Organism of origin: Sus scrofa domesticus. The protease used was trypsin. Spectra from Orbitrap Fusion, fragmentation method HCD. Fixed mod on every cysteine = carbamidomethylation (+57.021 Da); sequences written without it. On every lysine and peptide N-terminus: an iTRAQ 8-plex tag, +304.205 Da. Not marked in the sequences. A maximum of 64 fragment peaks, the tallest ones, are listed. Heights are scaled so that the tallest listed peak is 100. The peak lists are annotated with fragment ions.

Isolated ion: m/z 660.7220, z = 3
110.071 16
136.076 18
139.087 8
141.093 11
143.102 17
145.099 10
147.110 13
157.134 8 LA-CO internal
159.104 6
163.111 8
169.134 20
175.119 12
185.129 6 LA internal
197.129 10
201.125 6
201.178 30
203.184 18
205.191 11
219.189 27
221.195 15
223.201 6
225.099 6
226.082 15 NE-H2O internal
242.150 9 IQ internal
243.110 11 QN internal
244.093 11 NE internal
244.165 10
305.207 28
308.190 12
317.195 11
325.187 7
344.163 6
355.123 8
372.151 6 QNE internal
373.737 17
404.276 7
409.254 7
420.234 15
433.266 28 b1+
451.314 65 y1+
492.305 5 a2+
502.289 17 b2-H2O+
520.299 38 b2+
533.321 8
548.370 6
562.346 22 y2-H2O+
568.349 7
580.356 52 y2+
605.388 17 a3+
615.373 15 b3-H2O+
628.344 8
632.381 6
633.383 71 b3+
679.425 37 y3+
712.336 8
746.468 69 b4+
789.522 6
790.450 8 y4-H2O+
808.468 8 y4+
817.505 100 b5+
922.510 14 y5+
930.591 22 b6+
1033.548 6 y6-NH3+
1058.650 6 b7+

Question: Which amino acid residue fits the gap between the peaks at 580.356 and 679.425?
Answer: Observed difference: 99.069. Matching residue: valine (V). Residue mass: 99.068.

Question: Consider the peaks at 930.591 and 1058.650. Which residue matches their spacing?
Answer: A residue mass of 128.059, that of glutamine (Q), matches the observed gap of 128.059.

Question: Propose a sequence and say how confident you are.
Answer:
1. QSILAIQNEVEK, 99%

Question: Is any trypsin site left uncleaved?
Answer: Count: 0.

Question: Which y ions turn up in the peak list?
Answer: y1, y2, y3, y4 and y5.